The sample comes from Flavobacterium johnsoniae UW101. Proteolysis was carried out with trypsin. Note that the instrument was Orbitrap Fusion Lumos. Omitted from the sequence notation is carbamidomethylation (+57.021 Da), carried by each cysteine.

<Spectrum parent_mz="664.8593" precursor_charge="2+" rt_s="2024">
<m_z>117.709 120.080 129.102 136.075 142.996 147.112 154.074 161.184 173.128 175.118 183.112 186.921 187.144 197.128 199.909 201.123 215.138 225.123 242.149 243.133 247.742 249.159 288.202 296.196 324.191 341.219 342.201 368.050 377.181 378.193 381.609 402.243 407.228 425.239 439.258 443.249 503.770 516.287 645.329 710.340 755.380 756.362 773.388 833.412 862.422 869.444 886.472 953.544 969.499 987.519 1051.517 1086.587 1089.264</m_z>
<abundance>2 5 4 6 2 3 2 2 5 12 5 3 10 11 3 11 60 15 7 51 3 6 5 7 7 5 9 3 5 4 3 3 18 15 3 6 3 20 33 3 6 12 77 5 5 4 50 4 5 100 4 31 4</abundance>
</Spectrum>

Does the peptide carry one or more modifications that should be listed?
No modification to report.

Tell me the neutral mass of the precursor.
Result 1327.704 Da; calc: (m/z − 1.00728) × 2.

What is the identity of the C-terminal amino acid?
Arginine (R).

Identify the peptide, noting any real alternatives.
1. ELVTLQENNIR - confident, 99%

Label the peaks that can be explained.
int. VT-CO = 173.128, y1 = 175.118, int. VT-H2O = 183.112, int. VT = 201.123, a2 = 215.138, b2-H2O = 225.123, int. LQ = 242.149, b2 = 243.133, y2 = 288.202, b3-H2O = 324.191, b3 = 342.201, y6-H2O 2+ = 378.193, y3 = 402.243, b4-H2O = 425.239, b4 = 443.249, y4 = 516.287, y5 = 645.329, y6-H2O = 755.380, y6-NH3 = 756.362, y6 = 773.388, y7-NH3 = 869.444, y7 = 886.472, y8-H2O = 969.499, y8 = 987.519, y9 = 1086.587

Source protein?
Isoprenyl transferase (Fjoh_1691, A5FJ91), residues 91 to 101.

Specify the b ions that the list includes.
b2, b3 and b4.

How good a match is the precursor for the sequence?
Calculation gives m/z 664.8621, hence an error of -4.2 ppm.

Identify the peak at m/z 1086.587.
It is y9 at m/z 1086.587: the last 9 residues (VTLQENNIR), charge 1+.